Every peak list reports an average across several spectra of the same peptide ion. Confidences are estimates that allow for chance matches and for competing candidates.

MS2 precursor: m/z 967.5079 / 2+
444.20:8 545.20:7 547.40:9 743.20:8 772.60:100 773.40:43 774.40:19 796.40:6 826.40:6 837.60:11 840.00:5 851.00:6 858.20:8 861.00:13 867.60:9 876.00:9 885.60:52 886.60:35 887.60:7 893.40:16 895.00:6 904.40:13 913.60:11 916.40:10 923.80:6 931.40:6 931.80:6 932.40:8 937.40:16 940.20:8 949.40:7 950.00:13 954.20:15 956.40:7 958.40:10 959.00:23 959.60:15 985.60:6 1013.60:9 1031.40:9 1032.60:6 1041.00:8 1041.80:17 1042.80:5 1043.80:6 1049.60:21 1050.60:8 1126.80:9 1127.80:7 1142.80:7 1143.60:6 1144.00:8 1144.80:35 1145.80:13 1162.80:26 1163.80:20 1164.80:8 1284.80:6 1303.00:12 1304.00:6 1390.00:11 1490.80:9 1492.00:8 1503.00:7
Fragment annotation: {"547.40": "y_5", "772.60": "y_7", "885.60": "y_8", "1041.80": "y_10", "1142.80": "y_11", "1303.00": "y_12", "1390.00": "y_13", "1490.80": "y_14", "444.20": "b_5", "893.40": "b_9", "1049.60": "b_11", "1162.80": "b_12", "867.60": "y_8-H2O", "1284.80": "y_12-H2O", "1144.80": "b_12-H2O", "958.40": "precursor-H2O++", "773.40": "y_7 13C", "886.60": "y_8 13C", "1042.80": "y_10 13C", "1050.60": "b_11 13C", "1145.80": "b_12-H2O 13C", "1163.80": "b_12 13C", "1304.00": "y_12 13C", "1492.00": "y_14 13C"}
Top candidate: TSGVVTSC[Carbamidomethyl]TGVLPQLGMVK
Match probability: 99%
Modifications: carbamidomethylation on C8
Formula: C82H144N22O27S2
Backbone bonds with an ion: 8 of 18
Residues whose order the peaks leave open: T1-V5, G10-V11, P13-Q14, L15-K19

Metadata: Sample: Danio rerio. Fragmented using CID. Fragments were measured at unit resolution, so match them within 0.5 m/z.